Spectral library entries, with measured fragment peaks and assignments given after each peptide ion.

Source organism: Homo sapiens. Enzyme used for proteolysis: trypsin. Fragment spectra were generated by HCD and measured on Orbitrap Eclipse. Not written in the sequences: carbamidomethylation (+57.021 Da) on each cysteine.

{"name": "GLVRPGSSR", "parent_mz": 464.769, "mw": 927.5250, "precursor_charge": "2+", "peaks": [[120.081, 32], [129.102, 25], [130.086, 5], [136.075, 18], [143.117, 42, "a2"], [147.113, 7], [158.092, 10, "y1-NH3"], [171.112, 23, "b2"], [175.118, 37, "y1"], [179.506, 5], [201.123, 9], [204.134, 7], [229.034, 25], [239.149, 18], [249.160, 10], [252.132, 7, "y5++"], [270.179, 6, "b3"], [302.845, 6], [304.716, 6], [379.724, 13], [382.168, 5], [426.282, 31, "b4"], [443.223, 8], [443.756, 9], [447.250, 14], [455.765, 25, "precursor-H2O++"], [456.259, 30, "precursor-NH3++"], [486.235, 9], [503.255, 100, "y5"], [572.298, 7], [588.271, 10], [642.327, 34, "y6-NH3"], [652.270, 14], [653.283, 16], [667.393, 7, "b7"], [684.161, 6], [698.402, 9], [726.417, 18], [741.399, 53, "y7-NH3"], [754.418, 15, "b8"], [764.309, 6], [772.426, 23]]}
Match confidence: near certain

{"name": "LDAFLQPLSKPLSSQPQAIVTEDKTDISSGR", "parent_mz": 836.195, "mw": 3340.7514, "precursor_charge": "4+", "peaks": [[120.081, 23, "Imm-F"], [129.102, 43], [183.149, 20, "internal-PL-CO"], [201.123, 25, "a2"], [211.144, 18, "internal-PL"], [216.135, 33, "internal-SK"], [219.113, 14, "internal-AF"], [226.119, 22, "internal-QP"], [229.021, 35], [229.118, 65, "b2"], [242.150, 14, "internal-LQ"], [297.156, 16, "internal-PQA"], [298.176, 22, "internal-PLS"], [300.154, 63, "b3"], [334.139, 22, "internal-DAF"], [401.217, 11], [406.204, 15, "y4"], [410.240, 16, "internal-PQAI"], [419.227, 35, "a4"], [426.270, 33, "internal-PLSK"], [447.225, 54, "b4"], [513.264, 15, "internal-PLSSQ"], [519.289, 26, "y5"], [560.310, 20, "b5"], [572.962, 33, "y16+++"], [604.791, 15, "y11++"], [617.841, 18], [634.315, 11, "y6"], [654.319, 14, "y12++"], [688.367, 24, "b6"], [710.869, 16, "y13++"], [735.363, 27, "y7"], [744.053, 11], [746.386, 16, "y14++"], [815.422, 17, "y23+++"], [858.939, 100, "y16++"], [863.455, 18, "y8"], [879.469, 22], [885.473, 89, "y25+++"], [914.457, 12, "y17-NH3++"], [922.153, 17], [922.488, 67], [938.528, 24], [965.847, 24, "y27+++"], [971.492, 15], [978.488, 21, "y9"], [979.473, 11], [1009.997, 23, "y19++"], [1015.220, 14], [1015.541, 12], [1067.051, 12], [1077.567, 16], [1107.543, 17, "y10"], [1115.080, 100, "y21++"], [1179.626, 20], [1208.582, 53, "y11"], [1222.639, 12, "y23++"], [1223.131, 21, "y23++ isotope"], [1307.653, 56, "y12"], [1327.712, 24, "y25++"], [1420.745, 22, "y13"], [1491.773, 17, "y14"], [1716.861, 14, "y16"], [1717.877, 18, "y16 isotope"]]}
Match confidence: near certain

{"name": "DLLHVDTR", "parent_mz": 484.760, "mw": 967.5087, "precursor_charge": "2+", "peaks": [[120.081, 69], [129.102, 95], [130.065, 10], [130.086, 23], [132.080, 8], [133.043, 18], [136.075, 68], [138.054, 8], [143.118, 63], [147.113, 36], [157.133, 42], [159.091, 32], [170.060, 11], [175.118, 61, "y1"], [185.129, 38], [186.127, 11], [193.095, 10], [197.129, 13], [201.123, 45, "a2"], [219.149, 11], [226.120, 15], [229.032, 17], [229.118, 26, "b2"], [252.849, 9], [276.165, 100, "y2"], [298.910, 10], [314.165, 48, "y5++"], [338.179, 55, "b6-H2O++"], [351.574, 10], [352.162, 17, "internal-HVD"], [356.214, 9], [370.702, 13, "y6++"], [373.684, 18], [391.194, 21, "y3"], [425.258, 9], [435.755, 14], [455.712, 16], [469.223, 9], [479.261, 15, "b4"], [490.261, 33, "y4"], [509.647, 9], [534.271, 14], [536.746, 9], [540.243, 17], [541.247, 18], [562.320, 15], [627.318, 64, "y5"], [653.331, 18], [654.325, 27], [693.358, 16, "b6"], [694.352, 22], [722.416, 11], [740.398, 25, "y6"], [746.362, 24], [766.365, 10], [781.392, 28], [783.368, 59], [784.381, 26], [854.403, 48]]}
Match confidence: near certain

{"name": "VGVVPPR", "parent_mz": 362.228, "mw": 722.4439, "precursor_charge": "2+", "peaks": [[120.081, 35], [129.102, 42, "a2"], [136.076, 52], [147.112, 31], [157.097, 32, "b2"], [171.148, 22], [175.118, 73, "y1"], [183.222, 13], [185.704, 14], [203.888, 14], [211.809, 13], [229.019, 58], [254.943, 19], [256.165, 37, "b3"], [290.088, 12], [344.192, 16], [369.224, 100, "y3"], [400.230, 47], [446.267, 16], [468.292, 52, "y4"], [567.361, 30, "y5"], [585.382, 18], [624.380, 92, "y6"]]}
Match confidence: near certain

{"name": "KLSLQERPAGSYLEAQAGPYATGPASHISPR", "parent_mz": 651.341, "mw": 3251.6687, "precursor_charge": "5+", "peaks": [[127.086, 5], [129.102, 12], [136.076, 10, "Imm-Y"], [155.081, 8], [175.119, 6, "y1"], [187.144, 17], [197.129, 10], [200.104, 10], [215.139, 11], [229.035, 15], [230.114, 14, "internal-ATG"], [233.128, 14], [261.123, 6], [264.136, 7], [272.171, 25, "y2"], [292.131, 7], [325.185, 23], [343.198, 10], [359.203, 11, "y3"], [393.177, 8, "internal-YATG"], [432.741, 7, "y8++"], [442.280, 6], [451.901, 17, "y13+++"], [461.245, 12, "y9++"], [461.755, 10], [472.290, 5, "y4"], [478.272, 8], [499.297, 27], [506.258, 18], [511.770, 18, "y10++"], [536.281, 37], [538.284, 6, "y11-H2O++"], [545.287, 12], [547.291, 19, "y11++"], [570.334, 34], [595.815, 9], [619.346, 8], [628.822, 13, "y12++"], [643.353, 12], [665.858, 37, "b12++"], [677.345, 20, "y13++"], [678.357, 7, "y6-H2O"], [685.361, 81], [696.381, 8, "y6"], [705.855, 16, "y14++"], [708.407, 6], [722.398, 31, "b13++"], [741.381, 8, "y15++"], [777.920, 7, "b14-H2O++"], [786.919, 53, "b14++"], [798.445, 77], [799.462, 6], [822.443, 21, "b15++"], [864.462, 18, "y8"], [865.480, 7], [886.464, 15, "b16++"], [921.489, 23, "y9"], [951.010, 8], [961.508, 100], [1022.535, 22, "y10"], [1072.556, 10], [1089.566, 41], [1093.587, 10, "y11"], [1190.621, 13]]}
Match confidence: near certain